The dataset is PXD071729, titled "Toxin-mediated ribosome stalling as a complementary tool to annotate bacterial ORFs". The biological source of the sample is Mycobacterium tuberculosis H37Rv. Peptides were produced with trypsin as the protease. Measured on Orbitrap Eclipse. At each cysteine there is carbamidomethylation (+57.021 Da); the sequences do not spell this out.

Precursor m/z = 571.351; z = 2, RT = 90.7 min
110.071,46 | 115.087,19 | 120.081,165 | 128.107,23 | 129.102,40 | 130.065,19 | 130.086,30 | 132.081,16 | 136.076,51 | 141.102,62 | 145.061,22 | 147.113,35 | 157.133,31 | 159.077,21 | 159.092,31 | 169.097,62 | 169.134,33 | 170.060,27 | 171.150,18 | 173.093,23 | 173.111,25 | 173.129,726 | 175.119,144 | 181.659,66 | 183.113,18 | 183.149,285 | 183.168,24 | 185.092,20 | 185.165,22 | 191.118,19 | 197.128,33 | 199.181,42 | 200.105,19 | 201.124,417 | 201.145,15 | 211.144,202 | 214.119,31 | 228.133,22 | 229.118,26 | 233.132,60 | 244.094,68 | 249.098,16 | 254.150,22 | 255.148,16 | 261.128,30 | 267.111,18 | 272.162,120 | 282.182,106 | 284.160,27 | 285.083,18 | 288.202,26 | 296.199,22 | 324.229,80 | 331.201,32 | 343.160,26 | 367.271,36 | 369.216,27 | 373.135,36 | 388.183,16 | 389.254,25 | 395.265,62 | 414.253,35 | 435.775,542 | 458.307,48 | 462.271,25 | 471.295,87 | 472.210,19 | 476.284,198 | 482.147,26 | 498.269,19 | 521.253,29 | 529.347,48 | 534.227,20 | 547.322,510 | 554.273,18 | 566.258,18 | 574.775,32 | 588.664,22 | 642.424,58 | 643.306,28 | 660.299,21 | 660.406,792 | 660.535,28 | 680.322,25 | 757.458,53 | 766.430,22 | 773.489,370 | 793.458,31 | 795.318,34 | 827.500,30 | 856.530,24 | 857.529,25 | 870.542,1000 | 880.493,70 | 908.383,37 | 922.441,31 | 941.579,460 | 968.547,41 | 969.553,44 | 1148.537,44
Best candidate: SIAPLLASTIR
Chance of being right: 0.99
Modifications: none
Elemental formula: C51H92N14O15
Bond coverage: 9 of 10
Protein match: Ribose-phosphate pyrophosphokinase (prs, P9WKE3)
Protein positions: 300-310
Neutral mass: 1140.687 Da
Termini: one end was not made by the enzyme
Ions assigned:
int(AP-28): 141.102
int(AS): 159.077
int(AP): 169.097
a(2): 173.129
y(1): 175.119
b(2)-18: 183.113
int(PL-28): 183.149
b(2): 201.124
int(PL): 211.144
b(3)-18: 254.150
b(3): 272.162
int(IAP): 282.182
y(2): 288.202
int(PLL): 324.229
b(4): 369.216
y(3): 389.254
int(IAPL): 395.265
y(8)^2+: 435.775
y(9)^2+: 471.295
y(4): 476.284
y(5): 547.322
y(6): 660.406
y(7): 773.489
y(8): 870.542
y(9): 941.579